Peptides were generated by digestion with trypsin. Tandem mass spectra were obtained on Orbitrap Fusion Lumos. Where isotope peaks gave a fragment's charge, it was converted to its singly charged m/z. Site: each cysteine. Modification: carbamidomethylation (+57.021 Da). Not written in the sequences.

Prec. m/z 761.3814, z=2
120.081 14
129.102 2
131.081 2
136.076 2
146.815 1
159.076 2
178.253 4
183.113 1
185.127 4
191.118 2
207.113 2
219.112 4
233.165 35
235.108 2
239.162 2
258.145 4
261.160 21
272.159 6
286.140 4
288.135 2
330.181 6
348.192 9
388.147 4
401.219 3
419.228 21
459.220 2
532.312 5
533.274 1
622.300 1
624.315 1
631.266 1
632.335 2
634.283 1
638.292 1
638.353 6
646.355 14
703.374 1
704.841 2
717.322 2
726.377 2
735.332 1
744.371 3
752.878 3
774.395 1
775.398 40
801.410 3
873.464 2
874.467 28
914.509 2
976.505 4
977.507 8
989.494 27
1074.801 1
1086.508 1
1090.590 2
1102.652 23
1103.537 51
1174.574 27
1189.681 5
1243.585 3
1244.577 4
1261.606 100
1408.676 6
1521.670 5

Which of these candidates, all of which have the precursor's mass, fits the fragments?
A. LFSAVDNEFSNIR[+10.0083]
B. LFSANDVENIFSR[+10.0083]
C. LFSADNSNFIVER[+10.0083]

It's B: LFSANDVENIFSR[+10.0083]. Ion types: b and y; matched: 11 for A, 16 for B and 11 for C.

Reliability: secure, 99%
Labelled peaks: imm(F) (120.081) | internal-SA-CO (131.081) | internal-SA (159.076) | y(1) (185.127) | internal-FS-CO (207.113) | a(2) (233.165) | internal-FS (235.108) | b(2) (261.160) | y(2) (272.159) | b(3)-H2O (330.181) | b(3) (348.192) | internal-SAND (388.147) | b(4)-H2O (401.219) | b(4) (419.228) | y(4) (532.312) | b(5) (533.274) | y(11)-H2O 2+ (622.300) | y(5) (646.355) | y(12) 2+ (704.841) | y(6) (775.398) | y(7) (874.467) | y(8) (989.494) | b(10)-NH3 (1086.508) | b(10) (1103.537) | y(10) (1174.574) | y(11)-H2O (1243.585) | y(11)-NH3 (1244.577) | y(11) (1261.606) | y(12) (1408.676)